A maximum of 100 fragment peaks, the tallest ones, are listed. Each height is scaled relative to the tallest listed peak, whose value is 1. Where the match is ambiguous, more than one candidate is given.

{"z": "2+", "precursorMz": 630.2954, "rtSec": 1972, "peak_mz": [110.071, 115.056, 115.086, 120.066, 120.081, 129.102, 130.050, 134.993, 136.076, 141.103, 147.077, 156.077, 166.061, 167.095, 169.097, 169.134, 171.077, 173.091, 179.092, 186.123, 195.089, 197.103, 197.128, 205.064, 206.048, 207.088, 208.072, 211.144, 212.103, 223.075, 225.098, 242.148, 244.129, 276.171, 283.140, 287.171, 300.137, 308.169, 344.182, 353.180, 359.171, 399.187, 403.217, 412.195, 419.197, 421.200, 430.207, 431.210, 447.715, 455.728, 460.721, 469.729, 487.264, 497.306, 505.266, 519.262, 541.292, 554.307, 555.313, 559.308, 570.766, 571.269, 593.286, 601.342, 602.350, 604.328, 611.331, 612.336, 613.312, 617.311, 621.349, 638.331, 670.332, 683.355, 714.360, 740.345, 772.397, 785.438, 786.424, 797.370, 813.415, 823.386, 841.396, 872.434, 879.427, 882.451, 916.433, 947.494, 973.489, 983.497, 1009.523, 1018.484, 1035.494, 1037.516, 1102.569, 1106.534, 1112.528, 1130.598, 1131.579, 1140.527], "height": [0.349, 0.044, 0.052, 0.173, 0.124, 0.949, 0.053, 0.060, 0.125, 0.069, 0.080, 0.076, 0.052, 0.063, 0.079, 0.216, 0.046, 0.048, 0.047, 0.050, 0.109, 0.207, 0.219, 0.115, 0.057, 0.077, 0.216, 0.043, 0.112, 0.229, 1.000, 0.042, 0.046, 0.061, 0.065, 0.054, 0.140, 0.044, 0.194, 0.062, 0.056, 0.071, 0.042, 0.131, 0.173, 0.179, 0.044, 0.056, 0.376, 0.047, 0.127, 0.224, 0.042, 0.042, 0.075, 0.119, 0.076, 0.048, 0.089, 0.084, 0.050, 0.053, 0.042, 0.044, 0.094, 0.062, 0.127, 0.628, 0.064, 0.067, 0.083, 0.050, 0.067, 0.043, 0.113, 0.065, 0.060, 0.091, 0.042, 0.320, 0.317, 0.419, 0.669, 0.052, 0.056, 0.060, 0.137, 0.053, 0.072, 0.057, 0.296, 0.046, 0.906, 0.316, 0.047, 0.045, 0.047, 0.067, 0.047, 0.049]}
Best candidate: SHPRDFTPVCT
Posterior probability: 99%
Modifications: none | Formula: C54H82N16O17S | Precursor error: -0.2 ppm | Bond coverage: 7 of 10 | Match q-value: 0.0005 | Source protein: Peroxiredoxin-6 (PRDX6, P30041) | Location: 38-48 | Organism: Homo sapiens | Order not fixed by the main ion series: S1-H2, P3-D5
Interpreted peaks: 120.066 y1, 223.075 y2, 419.197 y4, 1035.494 y9, 225.098 b2, 593.286 b5, 740.345 b6, 841.396 b7, 421.200 b7++, 469.729 b8++, 1037.516 b9, 519.262 b9++, 1140.527 b10, 570.766 b10++, 205.064 y2-H2O, 207.088 b2-H2O, 823.386 b7-H2O, 412.195 b7-H2O++, 460.721 b8-H2O++, 197.103 a2, 1009.523 a9, 1112.528 a10, 169.134 internal PV-CO, 197.128 internal PV, 300.137 internal PVC, 714.360 internal PRDFTP, 110.071 H immonium, 120.081 F immonium, 571.269 b10++ iso1

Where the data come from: Species in the dataset: Escherichia coli and Homo sapiens. Conditions of this sample: strain: A549; material: cells. Which protease was used? None; the peptides were measured undigested. Setup: Orbitrap Exploris 480, HCD.